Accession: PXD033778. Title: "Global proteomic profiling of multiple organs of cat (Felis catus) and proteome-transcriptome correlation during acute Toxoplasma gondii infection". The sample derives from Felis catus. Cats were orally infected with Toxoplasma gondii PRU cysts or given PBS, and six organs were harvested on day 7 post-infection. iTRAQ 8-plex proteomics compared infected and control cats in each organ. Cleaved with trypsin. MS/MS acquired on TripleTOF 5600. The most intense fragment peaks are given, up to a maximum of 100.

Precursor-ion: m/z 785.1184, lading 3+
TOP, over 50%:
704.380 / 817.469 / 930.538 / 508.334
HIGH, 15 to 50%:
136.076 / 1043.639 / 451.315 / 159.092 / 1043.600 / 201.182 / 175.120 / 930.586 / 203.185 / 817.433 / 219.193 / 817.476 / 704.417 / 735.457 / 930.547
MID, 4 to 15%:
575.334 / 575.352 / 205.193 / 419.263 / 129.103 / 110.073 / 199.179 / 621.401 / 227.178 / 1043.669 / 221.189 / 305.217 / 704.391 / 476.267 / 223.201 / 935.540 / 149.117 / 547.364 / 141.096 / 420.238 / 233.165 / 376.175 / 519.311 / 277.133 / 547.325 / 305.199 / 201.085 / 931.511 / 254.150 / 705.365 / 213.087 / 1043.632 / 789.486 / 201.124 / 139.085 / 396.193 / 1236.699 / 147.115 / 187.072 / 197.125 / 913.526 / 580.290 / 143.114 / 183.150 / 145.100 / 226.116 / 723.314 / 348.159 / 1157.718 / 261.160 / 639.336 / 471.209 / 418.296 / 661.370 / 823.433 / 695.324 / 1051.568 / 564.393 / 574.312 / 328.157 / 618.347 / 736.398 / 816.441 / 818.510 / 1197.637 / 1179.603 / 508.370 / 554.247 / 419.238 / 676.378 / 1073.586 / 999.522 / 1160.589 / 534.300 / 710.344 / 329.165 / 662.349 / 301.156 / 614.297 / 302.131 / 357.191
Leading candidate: (itraq8)-NGVEILLLFDAENLGK(itraq8), probability 99%
Modifications: an iTRAQ 8-plex tag on the N-terminus and an iTRAQ 8-plex tag on K16 | Chemical formula: C93[13C]14H177N25[15N]2O31 | Theoretical neutral mass: 2352.3514 Da | Share of listed intensity explained: 24% | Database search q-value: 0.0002 | Protein's organism: Felis catus | Observed mass: 2352.333 Da | Stretches of unproven order: G2-V3, F9-D10, A11-E12, N13-L14
Fragment matches:
- 419.263: b1
- 451.315: y1
- 508.334: y2
- 575.352: b3
- 704.391: b4
- 735.457: y4
- 817.469: b5
- 913.526: b6-NH3
- 930.547: b6
- 935.540: y6
- 1043.639: b7
- 1197.637: y8